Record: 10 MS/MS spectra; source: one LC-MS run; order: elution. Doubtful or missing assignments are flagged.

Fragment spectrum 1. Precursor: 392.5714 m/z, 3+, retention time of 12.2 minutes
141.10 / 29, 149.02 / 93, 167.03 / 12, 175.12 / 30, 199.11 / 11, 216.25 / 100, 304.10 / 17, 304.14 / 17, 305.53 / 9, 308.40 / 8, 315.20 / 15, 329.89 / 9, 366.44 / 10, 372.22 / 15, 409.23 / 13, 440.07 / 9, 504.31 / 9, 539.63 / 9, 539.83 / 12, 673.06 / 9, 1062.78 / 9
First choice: unassigned

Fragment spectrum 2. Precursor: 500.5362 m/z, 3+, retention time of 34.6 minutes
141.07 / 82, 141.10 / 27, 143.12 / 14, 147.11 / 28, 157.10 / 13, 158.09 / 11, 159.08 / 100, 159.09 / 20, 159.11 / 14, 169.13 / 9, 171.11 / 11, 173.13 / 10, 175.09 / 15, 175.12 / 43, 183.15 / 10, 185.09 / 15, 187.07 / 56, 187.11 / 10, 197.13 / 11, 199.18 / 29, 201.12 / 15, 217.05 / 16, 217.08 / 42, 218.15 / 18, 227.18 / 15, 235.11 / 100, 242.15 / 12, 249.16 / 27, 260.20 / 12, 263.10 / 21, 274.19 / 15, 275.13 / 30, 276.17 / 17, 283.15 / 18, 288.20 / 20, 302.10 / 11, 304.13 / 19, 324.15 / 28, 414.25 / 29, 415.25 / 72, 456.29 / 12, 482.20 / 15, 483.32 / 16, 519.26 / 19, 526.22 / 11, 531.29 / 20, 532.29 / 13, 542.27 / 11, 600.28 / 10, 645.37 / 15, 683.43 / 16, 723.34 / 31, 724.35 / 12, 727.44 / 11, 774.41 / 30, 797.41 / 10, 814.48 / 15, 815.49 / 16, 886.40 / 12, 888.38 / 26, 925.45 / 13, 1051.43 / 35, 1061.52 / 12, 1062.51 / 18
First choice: no peptide assigned

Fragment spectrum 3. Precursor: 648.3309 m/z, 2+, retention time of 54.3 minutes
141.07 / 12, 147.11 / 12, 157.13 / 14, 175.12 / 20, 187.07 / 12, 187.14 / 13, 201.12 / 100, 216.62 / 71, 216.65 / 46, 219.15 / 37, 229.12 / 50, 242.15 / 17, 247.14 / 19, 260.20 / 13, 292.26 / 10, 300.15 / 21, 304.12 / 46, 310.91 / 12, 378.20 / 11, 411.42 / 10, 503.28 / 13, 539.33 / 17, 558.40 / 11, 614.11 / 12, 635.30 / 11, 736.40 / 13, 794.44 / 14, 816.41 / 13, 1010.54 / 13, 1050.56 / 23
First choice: no reliable match

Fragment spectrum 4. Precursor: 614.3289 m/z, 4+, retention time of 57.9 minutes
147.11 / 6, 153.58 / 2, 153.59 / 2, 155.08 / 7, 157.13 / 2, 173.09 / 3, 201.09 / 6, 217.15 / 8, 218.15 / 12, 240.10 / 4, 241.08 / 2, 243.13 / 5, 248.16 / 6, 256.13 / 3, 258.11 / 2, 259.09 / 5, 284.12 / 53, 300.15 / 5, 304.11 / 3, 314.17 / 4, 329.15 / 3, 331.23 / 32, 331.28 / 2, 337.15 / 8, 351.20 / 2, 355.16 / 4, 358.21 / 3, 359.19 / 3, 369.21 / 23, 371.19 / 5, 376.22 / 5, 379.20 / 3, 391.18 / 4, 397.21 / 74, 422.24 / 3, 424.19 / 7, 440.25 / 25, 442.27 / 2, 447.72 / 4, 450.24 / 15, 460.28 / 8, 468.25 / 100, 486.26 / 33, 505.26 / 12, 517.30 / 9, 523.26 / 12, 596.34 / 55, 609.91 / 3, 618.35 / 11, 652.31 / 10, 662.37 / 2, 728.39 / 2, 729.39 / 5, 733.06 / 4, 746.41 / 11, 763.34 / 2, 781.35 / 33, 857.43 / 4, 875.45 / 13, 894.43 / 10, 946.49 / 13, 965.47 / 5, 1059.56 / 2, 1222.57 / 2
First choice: unknown
A peptide near this m/z would explain some peaks: HSQAVEELAEQLEQTK/3 at m/z 613.97, with 147.11 is y1+, 248.16 is y2+, 376.22 is y3+, 424.19 is b4+, 505.26 is y4+, 523.26 is b5+, 618.35 is y5+, 652.31 is b6+, 746.41 is y6+, 781.35 is b7+, 875.45 is y7+, 894.43 is b8+, 946.49 is y8+, 965.47 is b9+, 1059.56 is y9+, 1222.57 is b11+

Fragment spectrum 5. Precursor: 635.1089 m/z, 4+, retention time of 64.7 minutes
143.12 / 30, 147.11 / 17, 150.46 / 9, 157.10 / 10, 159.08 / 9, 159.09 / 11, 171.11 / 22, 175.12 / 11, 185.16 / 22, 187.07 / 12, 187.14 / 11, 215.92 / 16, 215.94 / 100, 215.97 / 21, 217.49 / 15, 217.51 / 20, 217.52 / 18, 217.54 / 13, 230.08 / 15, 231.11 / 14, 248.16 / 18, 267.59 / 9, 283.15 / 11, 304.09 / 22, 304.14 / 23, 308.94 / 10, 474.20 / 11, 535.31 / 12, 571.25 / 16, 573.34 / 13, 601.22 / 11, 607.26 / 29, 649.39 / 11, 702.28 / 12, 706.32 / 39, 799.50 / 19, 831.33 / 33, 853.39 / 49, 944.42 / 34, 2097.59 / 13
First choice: unidentified

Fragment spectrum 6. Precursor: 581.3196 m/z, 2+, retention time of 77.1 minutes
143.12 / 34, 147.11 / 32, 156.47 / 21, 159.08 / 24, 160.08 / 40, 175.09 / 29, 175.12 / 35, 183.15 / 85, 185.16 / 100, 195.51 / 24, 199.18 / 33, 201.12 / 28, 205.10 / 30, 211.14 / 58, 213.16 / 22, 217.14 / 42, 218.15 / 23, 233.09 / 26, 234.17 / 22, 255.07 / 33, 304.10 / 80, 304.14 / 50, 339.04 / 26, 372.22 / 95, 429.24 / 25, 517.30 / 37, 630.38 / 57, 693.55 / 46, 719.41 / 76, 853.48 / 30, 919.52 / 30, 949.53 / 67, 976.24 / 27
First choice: MTPLSFIPGAK
Assignment confidence: 75%
Other possibilities: something else, probability 25%
Matched peaks: 372.22 is y4+, 719.41 is y7+, 147.11 is y1+, 205.10 is a2+, 201.12 is y2-NH3+, 233.09 is b2+, 218.15 is y2+

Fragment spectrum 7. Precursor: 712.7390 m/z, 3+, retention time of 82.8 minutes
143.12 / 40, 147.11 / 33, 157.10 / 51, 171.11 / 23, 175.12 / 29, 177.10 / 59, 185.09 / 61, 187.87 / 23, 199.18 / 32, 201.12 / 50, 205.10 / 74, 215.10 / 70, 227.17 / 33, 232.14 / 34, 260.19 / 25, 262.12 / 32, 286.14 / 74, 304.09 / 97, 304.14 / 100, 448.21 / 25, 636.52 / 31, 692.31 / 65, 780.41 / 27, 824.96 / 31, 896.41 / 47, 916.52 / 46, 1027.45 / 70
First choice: no reliable match

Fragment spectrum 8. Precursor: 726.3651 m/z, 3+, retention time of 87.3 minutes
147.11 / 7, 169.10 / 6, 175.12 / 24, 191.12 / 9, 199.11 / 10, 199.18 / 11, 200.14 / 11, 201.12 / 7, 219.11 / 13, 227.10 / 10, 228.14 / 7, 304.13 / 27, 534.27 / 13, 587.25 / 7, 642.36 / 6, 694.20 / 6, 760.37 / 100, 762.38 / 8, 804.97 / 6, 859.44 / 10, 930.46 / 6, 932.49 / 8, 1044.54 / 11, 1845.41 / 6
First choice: not identified

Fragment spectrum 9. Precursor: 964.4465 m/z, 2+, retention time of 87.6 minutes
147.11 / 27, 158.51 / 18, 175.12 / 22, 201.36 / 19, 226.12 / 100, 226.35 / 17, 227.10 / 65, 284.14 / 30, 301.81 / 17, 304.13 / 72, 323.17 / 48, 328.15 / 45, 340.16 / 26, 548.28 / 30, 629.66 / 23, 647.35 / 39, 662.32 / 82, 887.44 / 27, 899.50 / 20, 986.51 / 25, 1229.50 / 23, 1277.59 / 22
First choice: not identified

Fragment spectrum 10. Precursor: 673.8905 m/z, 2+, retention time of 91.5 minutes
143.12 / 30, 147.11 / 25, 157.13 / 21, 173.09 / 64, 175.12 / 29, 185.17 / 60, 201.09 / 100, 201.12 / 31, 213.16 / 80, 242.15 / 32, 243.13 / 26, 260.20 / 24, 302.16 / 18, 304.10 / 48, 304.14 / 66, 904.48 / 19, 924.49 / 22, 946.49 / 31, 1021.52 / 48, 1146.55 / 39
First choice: no reliable match

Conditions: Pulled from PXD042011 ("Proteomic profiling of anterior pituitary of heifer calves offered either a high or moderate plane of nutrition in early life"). The sample was taken from Bos taurus. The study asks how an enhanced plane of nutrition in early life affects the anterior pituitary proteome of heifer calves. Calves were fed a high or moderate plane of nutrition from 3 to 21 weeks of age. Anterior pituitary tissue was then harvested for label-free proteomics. Sample conditions: material: anterior pituitary; time: 21 weeks of age. Protease: trypsin. Setup: Q Exactive HF, HCD.